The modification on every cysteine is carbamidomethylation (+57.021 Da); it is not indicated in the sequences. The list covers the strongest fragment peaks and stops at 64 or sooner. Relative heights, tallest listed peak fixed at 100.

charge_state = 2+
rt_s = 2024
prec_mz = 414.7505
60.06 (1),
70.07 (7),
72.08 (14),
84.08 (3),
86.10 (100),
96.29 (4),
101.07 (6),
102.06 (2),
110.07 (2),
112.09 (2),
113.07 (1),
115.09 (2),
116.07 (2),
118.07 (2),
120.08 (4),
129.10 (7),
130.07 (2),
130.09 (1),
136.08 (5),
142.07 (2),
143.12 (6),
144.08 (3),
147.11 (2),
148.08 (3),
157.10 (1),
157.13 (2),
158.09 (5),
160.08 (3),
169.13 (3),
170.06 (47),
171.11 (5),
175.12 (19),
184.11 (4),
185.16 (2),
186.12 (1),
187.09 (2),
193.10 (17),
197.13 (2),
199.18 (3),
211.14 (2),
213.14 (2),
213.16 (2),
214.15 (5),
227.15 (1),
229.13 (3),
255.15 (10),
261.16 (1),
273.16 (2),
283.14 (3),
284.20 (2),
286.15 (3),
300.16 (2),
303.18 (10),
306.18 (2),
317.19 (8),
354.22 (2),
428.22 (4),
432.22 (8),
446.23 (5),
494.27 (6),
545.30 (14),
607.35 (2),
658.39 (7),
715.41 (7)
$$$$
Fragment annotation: imm(L/I) (86.10), y1 (175.12), y4 (545.30), y2 (303.18), y3 (432.22), y6 (715.41), y5 (658.39), imm(Q) (101.07), a2 (143.12), y1-NH3 (158.09), b2 (171.11), y2-NH3 (286.15), imm(R-NH3) (112.09), imm(E) (102.06), b3 (284.20), y4++ (273.16)
Potential peptides: {"LGLLEQR": "99%"}
Cleavages seen: 6 of 6
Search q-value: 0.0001
Protein match: Uncharacterized tRNA/rRNA methyltransferase LasT (lasT, P37005)
Residues: 204-210

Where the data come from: Sample species: Escherichia coli. Proteins were proteolysed with trypsin. Spectra from Q Exactive, fragmentation method HCD.